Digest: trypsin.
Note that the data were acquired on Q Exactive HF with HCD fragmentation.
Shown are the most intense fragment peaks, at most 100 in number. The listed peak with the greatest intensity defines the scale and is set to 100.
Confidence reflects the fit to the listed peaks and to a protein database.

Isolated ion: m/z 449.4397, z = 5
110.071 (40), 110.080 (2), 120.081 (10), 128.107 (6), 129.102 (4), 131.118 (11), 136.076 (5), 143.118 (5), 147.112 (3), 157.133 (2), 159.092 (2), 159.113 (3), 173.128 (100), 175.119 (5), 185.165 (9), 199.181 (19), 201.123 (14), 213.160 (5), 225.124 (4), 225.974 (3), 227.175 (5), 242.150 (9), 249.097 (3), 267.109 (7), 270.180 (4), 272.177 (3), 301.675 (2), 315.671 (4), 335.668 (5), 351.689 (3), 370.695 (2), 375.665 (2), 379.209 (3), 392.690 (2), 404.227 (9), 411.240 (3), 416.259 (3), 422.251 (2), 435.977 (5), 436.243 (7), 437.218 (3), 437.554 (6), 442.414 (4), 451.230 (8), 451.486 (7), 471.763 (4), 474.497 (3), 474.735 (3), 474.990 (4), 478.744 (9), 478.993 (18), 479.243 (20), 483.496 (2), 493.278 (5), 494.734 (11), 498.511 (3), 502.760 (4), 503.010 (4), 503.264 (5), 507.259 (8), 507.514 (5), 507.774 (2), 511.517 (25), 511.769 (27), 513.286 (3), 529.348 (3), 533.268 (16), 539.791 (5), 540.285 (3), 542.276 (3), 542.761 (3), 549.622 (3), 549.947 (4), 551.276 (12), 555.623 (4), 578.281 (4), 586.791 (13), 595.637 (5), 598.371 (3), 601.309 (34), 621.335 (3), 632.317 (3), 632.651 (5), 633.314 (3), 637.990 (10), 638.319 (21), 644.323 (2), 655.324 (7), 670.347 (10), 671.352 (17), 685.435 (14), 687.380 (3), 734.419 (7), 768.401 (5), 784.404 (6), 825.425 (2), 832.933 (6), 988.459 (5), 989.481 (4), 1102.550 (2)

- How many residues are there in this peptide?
  It contains 19 residues.

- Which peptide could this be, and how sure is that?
  SIIQHELLHALGFNHEQTR
Reliability: 99%

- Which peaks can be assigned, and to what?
  imm(H) 110.071
imm(F) 120.081
a2 173.128
y1 175.119
int(II-CO) 199.181
b2 201.123
int(II) 227.175
int(IQ) 242.150
int(HE-H2O) 249.097
int(HE) 267.109
y5++ 335.668
int(IQH) 379.209
y6++ 392.690
y3 404.227
y11+++ 437.218
int(HELL) 493.278
y8++ 494.734
y4 533.268
y9-H2O++ 542.276
y9-NH3++ 542.761
y9++ 551.276
y14+++ 555.623
y10-NH3++ 578.281
y10++ 586.791
y15+++ 601.309
y11++ 655.324
y13++ 768.401
y14++ 832.933
y8 988.459

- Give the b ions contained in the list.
  b2.

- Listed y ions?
  y1, y3, y4, y5, y6, y8, y9, y10, y11, y13, y14 and y15.